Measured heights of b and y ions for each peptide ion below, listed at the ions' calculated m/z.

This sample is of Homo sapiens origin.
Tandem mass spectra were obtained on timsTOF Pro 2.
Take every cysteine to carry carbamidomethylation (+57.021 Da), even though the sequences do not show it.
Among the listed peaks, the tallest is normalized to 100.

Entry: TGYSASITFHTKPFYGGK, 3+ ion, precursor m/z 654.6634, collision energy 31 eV
mass=820.925;height=100 "y15++"
mass=1034.542;height=54 "y9"
mass=409.172;height=46 "b4"
mass=897.483;height=46 "y8"
mass=777.409;height=44 "y14++"
mass=930.968;height=43 "y17++"
mass=902.457;height=37 "y16++"
mass=1181.610;height=37 "y10"
mass=591.309;height=37 "y10++"
mass=322.140;height=31 "b3"
mass=517.775;height=31 "y9++"
mass=796.435;height=14 "y7"

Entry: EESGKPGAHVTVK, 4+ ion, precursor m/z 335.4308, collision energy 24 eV
mass=404.737;height=100 "y8++"
mass=583.356;height=95 "y5"
mass=356.211;height=86 "y7++"
mass=266.124;height=83 "b5++"
mass=246.181;height=64 "y2"
mass=711.415;height=60 "y7"
mass=808.468;height=24 "y8"
mass=446.297;height=8 "y4"

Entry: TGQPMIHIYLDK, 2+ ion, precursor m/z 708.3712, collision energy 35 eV
mass=515.228;height=100 "b5"
mass=1032.555;height=83 "y8"
mass=262.140;height=65 "y2"
mass=375.224;height=62 "y3"
mass=1041.519;height=58 "b9"
mass=651.371;height=57 "y5"
mass=1129.607;height=56 "y9"
mass=901.514;height=55 "y7"
mass=788.430;height=38 "y6"
mass=287.135;height=32 "b3"
mass=765.371;height=28 "b7"
mass=538.287;height=21 "y4"

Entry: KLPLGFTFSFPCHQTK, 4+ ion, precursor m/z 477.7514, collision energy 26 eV
mass=513.278;height=100 "y4"
mass=626.793;height=99 "y10++"
mass=917.430;height=81 "y7"
mass=576.269;height=78 "y9++"
mass=673.309;height=65 "y5"
mass=509.345;height=63 "b5"
mass=770.361;height=59 "y6"
mass=1004.462;height=57 "y8"
mass=656.413;height=48 "b6"

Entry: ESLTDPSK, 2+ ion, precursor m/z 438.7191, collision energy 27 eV
mass=446.225;height=100 "y4"
mass=331.198;height=77 "y3"
mass=547.272;height=58 "y5"
mass=660.356;height=44 "y6"
mass=747.388;height=35 "y7"

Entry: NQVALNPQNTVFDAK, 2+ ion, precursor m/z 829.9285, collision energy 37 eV
mass=413.214;height=100 "b4"
mass=640.341;height=99 "b6"
mass=1019.516;height=91 "y9"
mass=526.298;height=80 "b5"
mass=1133.559;height=57 "y10"
mass=680.361;height=55 "y6"
mass=979.496;height=55 "b9"
mass=922.463;height=51 "y8"
mass=333.177;height=47 "y3"
mass=579.314;height=46 "y5"
mass=243.109;height=46 "b2"
mass=342.177;height=44 "b3"
mass=1326.680;height=36 "b12"
mass=1317.680;height=36 "y12"
mass=480.245;height=31 "y4"
mass=865.453;height=31 "b8"
mass=794.404;height=30 "y7"
mass=1246.643;height=17 "y11"
mass=1179.612;height=10 "b11"

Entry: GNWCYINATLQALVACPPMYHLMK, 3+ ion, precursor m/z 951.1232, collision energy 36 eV
mass=681.245;height=100 "b5"
mass=1086.062;height=94 "y19++"
mass=518.182;height=74 "b4"
mass=1029.520;height=74 "y18++"
mass=588.772;height=60 "y9++"
mass=1167.594;height=49 "y20++"
mass=1016.506;height=46 "y8"
mass=1247.609;height=43 "y21++"
mass=1176.536;height=42 "y9"
mass=794.329;height=33 "b6"
mass=1247.573;height=27 "y10"